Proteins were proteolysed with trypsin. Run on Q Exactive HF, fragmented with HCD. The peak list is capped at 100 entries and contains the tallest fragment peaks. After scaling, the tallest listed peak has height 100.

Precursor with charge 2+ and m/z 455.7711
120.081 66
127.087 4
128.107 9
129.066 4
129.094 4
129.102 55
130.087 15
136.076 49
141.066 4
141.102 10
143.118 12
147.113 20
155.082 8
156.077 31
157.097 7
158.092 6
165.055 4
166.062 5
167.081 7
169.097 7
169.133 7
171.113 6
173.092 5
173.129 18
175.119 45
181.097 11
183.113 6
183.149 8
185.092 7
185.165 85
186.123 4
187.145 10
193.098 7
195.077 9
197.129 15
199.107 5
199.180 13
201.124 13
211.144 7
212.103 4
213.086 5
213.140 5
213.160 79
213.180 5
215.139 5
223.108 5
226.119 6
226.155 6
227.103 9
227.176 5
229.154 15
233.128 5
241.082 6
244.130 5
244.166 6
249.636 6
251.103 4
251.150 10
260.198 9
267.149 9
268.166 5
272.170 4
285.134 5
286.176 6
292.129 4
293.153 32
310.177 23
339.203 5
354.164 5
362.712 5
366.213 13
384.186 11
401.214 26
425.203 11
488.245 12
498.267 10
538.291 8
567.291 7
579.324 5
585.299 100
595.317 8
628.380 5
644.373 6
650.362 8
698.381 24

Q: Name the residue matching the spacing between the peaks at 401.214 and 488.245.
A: The gap comes to 87.031. The residue that fits is serine (S), residue mass 87.032.

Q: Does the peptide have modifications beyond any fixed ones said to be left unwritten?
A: No reportable modification.

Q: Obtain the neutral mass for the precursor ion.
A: It comes to 909.528 Da, via (m/z − 1.00728) × 2.

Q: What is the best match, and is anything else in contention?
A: VLLPSPER
Posterior probability: 0.99
Close rivals: none in contention

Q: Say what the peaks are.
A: 175.12 (y1); 401.21 (y3); 488.25 (y4); 585.30 (y5); 293.15 (y5++); 698.38 (y6); 213.16 (b2); 158.09 (y1-NH3); 384.19 (y3-NH3); 567.29 (y5-H2O); 185.17 (a2)

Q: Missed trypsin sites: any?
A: It has none.

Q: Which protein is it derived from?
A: Unconventional myosin-VIIb (Myo7b, Q99MZ6), residues 706 to 713.